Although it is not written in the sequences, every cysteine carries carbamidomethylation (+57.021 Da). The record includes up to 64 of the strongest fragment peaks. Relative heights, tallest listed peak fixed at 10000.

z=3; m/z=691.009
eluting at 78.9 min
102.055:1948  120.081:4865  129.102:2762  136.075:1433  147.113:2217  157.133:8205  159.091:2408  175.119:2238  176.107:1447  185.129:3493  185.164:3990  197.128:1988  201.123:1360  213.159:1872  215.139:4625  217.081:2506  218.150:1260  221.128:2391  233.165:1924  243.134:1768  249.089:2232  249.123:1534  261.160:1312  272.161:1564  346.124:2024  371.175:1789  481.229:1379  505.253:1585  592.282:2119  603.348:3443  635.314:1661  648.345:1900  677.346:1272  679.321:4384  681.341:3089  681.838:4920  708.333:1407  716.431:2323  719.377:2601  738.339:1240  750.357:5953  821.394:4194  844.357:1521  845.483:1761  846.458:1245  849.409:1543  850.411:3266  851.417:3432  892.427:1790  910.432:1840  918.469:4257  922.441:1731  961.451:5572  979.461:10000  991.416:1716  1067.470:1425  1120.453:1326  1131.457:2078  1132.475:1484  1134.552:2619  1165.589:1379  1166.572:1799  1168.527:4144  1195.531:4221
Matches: {"LHGTPEWASIGTAASSGCIR": 0.99}
Mods: only the fixed ones
Calculated mass: 2069.9953 Da
Backbone bonds with an ion: 10 of 19
Precursor neutral mass: 2070.005 Da
Order not fixed by the main ion series: L1-E6, I10-G11, T12-A13, G17-I19
Ions assigned: 979.461: b9, 750.357: y7, 961.451: b9-H2O, 679.321: y6, 821.394: b7, 159.091: imm W, 175.119: y1, 592.282: y5, 102.055: imm E, 892.427: b8, 922.441: y9, 635.314: b6, 505.253: y4, 481.229: b9-H2O(2+)
Likely interfering peptide: AISEEMAAEMVAK/2 at m/z 690.33, with 147.113: y1, 185.129: b2, 218.150: y2, 272.161: b3, 719.377: y7, 850.411: y8, 1195.531: y11

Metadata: Proteolysis: trypsin. The fragmentation method was HCD, and the measurements were made on Orbitrap Exploris 480.